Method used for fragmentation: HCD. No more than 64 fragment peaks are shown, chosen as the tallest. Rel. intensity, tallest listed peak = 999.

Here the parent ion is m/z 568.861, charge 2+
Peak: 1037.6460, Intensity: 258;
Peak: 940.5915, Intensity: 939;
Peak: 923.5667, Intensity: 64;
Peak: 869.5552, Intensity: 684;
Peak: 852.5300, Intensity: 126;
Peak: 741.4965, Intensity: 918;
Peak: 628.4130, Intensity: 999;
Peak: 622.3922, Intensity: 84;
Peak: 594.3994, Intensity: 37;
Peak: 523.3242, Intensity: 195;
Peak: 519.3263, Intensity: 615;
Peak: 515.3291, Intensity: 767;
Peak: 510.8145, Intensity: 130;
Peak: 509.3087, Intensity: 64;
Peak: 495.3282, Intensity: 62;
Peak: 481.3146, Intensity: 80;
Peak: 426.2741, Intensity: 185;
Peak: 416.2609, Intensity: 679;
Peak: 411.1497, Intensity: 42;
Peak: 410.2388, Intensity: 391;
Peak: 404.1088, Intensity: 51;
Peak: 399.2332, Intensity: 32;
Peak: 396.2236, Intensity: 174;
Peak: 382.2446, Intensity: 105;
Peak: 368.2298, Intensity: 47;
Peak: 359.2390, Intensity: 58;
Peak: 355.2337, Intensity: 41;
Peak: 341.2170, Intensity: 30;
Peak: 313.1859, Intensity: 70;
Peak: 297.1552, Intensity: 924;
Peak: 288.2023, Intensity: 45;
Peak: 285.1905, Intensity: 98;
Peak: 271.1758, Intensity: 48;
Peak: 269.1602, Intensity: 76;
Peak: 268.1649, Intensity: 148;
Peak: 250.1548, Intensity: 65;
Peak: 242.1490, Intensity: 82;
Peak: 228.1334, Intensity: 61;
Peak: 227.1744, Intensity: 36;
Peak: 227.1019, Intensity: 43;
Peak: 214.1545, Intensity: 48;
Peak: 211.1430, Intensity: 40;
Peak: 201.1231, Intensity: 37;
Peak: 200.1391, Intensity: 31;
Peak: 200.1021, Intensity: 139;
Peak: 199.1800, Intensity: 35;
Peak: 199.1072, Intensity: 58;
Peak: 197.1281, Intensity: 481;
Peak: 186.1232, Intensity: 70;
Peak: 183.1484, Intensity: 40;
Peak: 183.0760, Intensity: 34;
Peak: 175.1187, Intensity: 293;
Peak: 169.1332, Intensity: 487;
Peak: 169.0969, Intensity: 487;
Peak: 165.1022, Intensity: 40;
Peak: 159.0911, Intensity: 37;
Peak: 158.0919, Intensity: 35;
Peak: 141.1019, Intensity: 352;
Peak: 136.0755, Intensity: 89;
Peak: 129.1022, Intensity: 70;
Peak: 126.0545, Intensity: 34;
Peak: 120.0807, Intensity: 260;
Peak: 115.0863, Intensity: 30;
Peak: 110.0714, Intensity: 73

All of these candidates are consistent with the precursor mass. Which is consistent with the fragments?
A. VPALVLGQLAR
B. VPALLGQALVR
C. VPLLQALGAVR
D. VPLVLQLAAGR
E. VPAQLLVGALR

Option E: VPAQLLVGALR. The b and y ions that match come to 8 for A, 7 for B, 7 for C, 5 for D and 16 for E.

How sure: 99%
Assignments:
175.1187 → y1
288.2023 → y2
359.2390 → y3
416.2609 → y4
515.3291 → y5
628.4130 → y6
741.4965 → y7
869.5552 → y8
940.5915 → y9
1037.6460 → y10
519.3263 → y10²⁺
197.1281 → b2
268.1649 → b3
396.2236 → b4
509.3087 → b5
622.3922 → b6
158.0919 → y1-NH3
271.1758 → y2-NH3
399.2332 → y4-NH3
852.5300 → y8-NH3
923.5667 → y9-NH3
510.8145 → y10-NH3²⁺
250.1548 → b3-H2O
169.1332 → a2
368.2298 → a4
481.3146 → a5
594.3994 → a6
141.1019 → PA-CO internal
169.0969 → PA internal
199.1800 → LL-CO internal
200.1021 → AQ internal
214.1545 → QL-CO internal
227.1744 → LL internal
228.1334 → VGA internal
242.1490 → QL internal
297.1552 → PAQ internal
313.1859 → AQL internal
341.2170 → LVGA internal
355.2337 → QLL internal
410.2388 → PAQL internal
523.3242 → PAQLL internal